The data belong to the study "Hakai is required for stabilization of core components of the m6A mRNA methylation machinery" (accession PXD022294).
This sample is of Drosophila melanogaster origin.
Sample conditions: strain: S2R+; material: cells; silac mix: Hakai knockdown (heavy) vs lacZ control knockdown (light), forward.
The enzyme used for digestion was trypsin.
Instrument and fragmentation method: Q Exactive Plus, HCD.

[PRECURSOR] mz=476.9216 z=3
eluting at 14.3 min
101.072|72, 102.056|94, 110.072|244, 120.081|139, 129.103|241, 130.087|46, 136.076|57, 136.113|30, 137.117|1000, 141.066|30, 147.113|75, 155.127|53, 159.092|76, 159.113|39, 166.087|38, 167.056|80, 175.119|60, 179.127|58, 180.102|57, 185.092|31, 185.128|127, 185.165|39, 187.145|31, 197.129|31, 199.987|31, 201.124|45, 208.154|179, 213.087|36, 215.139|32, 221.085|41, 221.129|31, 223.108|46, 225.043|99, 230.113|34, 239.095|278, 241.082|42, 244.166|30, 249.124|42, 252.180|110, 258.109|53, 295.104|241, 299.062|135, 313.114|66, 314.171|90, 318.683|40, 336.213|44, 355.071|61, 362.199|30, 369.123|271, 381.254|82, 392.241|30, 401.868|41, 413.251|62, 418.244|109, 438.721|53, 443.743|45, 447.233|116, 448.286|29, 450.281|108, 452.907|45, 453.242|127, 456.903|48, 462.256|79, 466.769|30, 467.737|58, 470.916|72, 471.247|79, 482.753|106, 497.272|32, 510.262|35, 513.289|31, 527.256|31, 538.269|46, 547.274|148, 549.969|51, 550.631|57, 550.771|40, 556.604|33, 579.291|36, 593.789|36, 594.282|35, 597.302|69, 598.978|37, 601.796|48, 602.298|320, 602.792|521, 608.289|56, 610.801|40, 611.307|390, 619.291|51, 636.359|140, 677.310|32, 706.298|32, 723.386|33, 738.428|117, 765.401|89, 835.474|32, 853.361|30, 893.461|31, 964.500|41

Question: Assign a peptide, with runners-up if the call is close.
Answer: AK(+8)QEAQEWK(+8)ER(+10)
Match confidence: 0.99
Competing matches: nothing close

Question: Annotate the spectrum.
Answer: 185.13: y1+ | 314.17: y2+ | 450.28: y3+ | 636.36: y4+ | 318.68: y4++ | 765.40: y5+ | 893.46: y6+ | 447.23: y6++ | 964.50: y7+ | 482.75: y7++ | 547.27: y8++ | 611.31: y9++ | 453.24: y10+++ | 208.15: b2+ | 336.21: b3+ | 438.72: y6-NH3++ | 538.27: y8-H2O++ | 602.30: y9-H2O++ | 602.79: y9-NH3++ | 470.92: p-H2O+++ | 471.25: p-NH3+++ | 101.07: imm Q | 102.06: imm E | 159.09: imm W